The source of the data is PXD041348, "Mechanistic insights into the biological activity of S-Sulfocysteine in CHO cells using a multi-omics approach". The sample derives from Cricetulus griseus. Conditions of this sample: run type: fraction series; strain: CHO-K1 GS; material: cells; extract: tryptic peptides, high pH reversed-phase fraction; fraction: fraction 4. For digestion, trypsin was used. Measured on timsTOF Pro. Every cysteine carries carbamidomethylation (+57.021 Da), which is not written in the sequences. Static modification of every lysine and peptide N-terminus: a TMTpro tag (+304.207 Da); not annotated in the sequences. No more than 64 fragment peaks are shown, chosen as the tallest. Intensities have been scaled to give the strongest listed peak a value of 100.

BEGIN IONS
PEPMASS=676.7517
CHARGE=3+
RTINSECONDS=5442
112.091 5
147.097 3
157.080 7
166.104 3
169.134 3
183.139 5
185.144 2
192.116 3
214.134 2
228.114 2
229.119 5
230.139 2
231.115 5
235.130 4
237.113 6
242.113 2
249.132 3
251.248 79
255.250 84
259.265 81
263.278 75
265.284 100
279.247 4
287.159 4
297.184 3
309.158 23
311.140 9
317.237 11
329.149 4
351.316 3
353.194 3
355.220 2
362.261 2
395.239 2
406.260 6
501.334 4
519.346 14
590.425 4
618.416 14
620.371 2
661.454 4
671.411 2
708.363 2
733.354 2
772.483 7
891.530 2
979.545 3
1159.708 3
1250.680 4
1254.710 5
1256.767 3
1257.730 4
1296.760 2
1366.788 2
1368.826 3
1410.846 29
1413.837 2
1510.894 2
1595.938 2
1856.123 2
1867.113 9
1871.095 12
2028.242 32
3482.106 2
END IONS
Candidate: TLVPGPPGSTRPLK (0.90)
Mods: only the fixed ones
Elemental formula: C80[13C]14H160N20[15N]4O24
Monoisotopic mass: 2027.2388 Da
Precursor mass error: -2.7 ppm
Bonds covered: 6 of 13
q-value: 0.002
Protein: peptidylprolyl isomerase (Fkbp8, G3H495)
Location: 98-111
Residues whose order the peaks leave open: P4-G5, P7-R11, P12-K14
Interpreted peaks: precursor at 2028.242, y11 at 1410.846, b2 at 519.346, b3 at 618.416, b5 at 772.483, b1 at 406.260, a3 at 590.425, y3 at 661.454, b2-H2O at 501.334, y8 at 1159.708, y9 at 1256.767, y10-NH3 at 1296.760, y9-NH3²⁺ at 620.371